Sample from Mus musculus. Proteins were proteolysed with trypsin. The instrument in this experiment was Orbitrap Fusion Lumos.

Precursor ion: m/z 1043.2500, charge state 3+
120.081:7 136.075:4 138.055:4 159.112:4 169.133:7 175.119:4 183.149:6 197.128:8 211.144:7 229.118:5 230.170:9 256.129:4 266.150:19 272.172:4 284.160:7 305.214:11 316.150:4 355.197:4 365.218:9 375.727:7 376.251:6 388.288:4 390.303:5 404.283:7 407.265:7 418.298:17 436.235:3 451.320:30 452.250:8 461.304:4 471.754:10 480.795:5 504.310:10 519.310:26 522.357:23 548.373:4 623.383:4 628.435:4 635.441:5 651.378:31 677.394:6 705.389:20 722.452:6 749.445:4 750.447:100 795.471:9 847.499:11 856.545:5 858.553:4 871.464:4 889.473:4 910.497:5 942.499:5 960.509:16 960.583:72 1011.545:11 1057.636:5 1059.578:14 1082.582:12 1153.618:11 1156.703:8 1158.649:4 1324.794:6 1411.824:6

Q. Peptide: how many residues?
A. 24 amino acid residues.

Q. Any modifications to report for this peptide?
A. Yes, list a TMTpro tag on the N-terminus, carbamidomethylation on C21 and a TMTpro tag on K24.

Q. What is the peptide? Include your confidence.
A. [TMTpro]-AQFVPLPVSVSVEFAVAATDC[Carbamidomethyl]IAK[TMTpro] 0.99

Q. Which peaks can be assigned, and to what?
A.
| m/z | ion |
|---|---|
| 120.081 | imm. F |
| 169.133 | VP-28 internal |
| 183.149 | PL-28 internal |
| 197.128 | VP internal |
| 211.144 | PL internal |
| 229.118 | VE internal |
| 266.150 | PVS-18 internal |
| 284.160 | PVS internal |
| 305.214 | cleaved tag |
| 316.150 | SVE internal |
| 376.251 | b1 |
| 407.265 | VPLP internal |
| 451.320 | y1 |
| 504.310 | b2 |
| 522.357 | y2 |
| 623.383 | a3 |
| 635.441 | y3 |
| 651.378 | b3 |
| 722.452 | a4 |
| 750.447 | b4 |
| 795.471 | y4 |
| 847.499 | b5 |
| 910.497 | y5 |
| 960.583 | b6 |
| 1011.545 | y6 |
| 1057.636 | b7 |
| 1082.582 | y7 |
| 1153.618 | y8 |
| 1156.703 | b8 |
| 1324.794 | b10-18 |
| 1411.824 | b11-18 |

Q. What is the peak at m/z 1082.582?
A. The annotation at m/z 1082.582 is y7, which stands for the last 7 residues (ATDCIAK), charge 1+.

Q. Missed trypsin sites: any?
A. None.

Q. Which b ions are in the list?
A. b1, b2, b3, b4, b5, b6, b7 and b8.

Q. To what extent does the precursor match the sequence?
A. The theoretical m/z is 1043.2501, which gives an error of -0.1 ppm.